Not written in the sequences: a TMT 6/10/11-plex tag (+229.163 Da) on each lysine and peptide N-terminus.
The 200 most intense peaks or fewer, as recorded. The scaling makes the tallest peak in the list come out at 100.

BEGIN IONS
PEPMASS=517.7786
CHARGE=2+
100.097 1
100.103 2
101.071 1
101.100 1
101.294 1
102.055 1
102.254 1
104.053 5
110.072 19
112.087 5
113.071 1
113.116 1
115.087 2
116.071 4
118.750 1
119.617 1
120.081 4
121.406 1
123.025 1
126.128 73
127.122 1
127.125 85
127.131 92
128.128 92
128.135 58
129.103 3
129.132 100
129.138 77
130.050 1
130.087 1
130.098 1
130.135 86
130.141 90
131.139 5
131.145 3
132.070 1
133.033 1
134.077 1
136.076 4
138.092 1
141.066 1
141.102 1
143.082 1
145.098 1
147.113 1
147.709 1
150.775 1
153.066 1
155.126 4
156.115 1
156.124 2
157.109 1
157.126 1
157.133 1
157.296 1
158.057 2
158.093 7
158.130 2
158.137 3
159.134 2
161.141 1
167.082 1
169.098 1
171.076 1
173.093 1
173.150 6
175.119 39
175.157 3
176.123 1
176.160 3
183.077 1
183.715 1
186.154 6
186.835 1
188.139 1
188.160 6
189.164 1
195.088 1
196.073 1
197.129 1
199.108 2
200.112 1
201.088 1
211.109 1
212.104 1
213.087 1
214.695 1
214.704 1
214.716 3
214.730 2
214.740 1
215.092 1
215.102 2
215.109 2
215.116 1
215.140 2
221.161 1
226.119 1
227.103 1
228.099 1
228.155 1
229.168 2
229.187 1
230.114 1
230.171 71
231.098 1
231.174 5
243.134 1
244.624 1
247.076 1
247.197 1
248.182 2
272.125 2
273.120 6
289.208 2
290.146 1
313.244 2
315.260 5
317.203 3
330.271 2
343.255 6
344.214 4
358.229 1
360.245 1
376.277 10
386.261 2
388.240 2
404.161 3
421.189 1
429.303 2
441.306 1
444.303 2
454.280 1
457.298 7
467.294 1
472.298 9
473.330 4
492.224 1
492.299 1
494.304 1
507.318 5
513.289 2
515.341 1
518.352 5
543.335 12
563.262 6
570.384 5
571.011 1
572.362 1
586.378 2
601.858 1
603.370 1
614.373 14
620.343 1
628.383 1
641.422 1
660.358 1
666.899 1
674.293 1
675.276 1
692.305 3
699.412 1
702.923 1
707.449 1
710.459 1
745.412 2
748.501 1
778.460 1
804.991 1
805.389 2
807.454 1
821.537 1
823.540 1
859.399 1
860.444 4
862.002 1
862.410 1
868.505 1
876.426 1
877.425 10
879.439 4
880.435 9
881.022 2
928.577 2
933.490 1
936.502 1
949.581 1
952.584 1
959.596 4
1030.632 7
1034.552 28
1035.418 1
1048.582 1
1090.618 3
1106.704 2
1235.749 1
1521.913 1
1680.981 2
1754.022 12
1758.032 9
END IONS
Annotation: 102.055: imm. E, 104.053: imm. M, 112.087: imm. R-NH3, 126.128: reporter ion, 127.122: reporter ion, 127.125: reporter ion, 127.131: reporter ion, 128.128: reporter ion, 128.135: reporter ion, 129.132: reporter ion, 129.138: reporter ion, 130.135: reporter ion, 130.141: reporter ion, 131.139: reporter ion, 131.145: reporter ion, 157.109: y1-H2O, 158.093: y1-NH3, 175.119: y1, 176.123: y1 M+1, 230.171: whole tag, 231.174: whole tag M+1, 272.125: int EAA, 273.120: y2-NH3, 290.146: y2, 315.260: a1, 343.255: b1, 404.161: y3-NH3, 421.189: y3, 444.303: a2, 472.298: b2, 492.224: y4, 515.341: a3, 543.335: b3, 563.262: y5, 586.378: a4, 614.373: b4, 674.293: y6-H2O, 675.276: y6-NH3, 692.305: y6, 745.412: b5, 860.444: b6, 1034.552: precursor
Proposed sequence: IEAAMDR
ID confidence: very strong
Modified residues: only the fixed ones; Chemical formula: C40[13C]4H76N11[15N]O14S; Backbone bonds with an ion: 6 of 6; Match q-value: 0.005; Source protein: Afadin (AFDN, P55196); Protein's organism: Homo sapiens; Observed mass: 1033.543 Da

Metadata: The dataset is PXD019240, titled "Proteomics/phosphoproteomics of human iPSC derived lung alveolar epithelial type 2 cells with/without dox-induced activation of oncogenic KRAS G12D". The sample derives from Homo sapiens. Recorded for this sample: strain: iPSC line with NKX2-1 GFP and SFTPC tdTomato reporters; material: iPSC-derived alveolar epithelial type 2 cells; genotype: doxycycline-inducible KRAS G12D in AAVS1; extract: whole proteome; tmt mix: doxycycline vs vehicle. The proteins were cleaved with trypsin. Instrument used: Q Exactive HF-X. These are deconvoluted peaks, so an ion of higher charge, the precursor included, can appear at its 1+ m/z.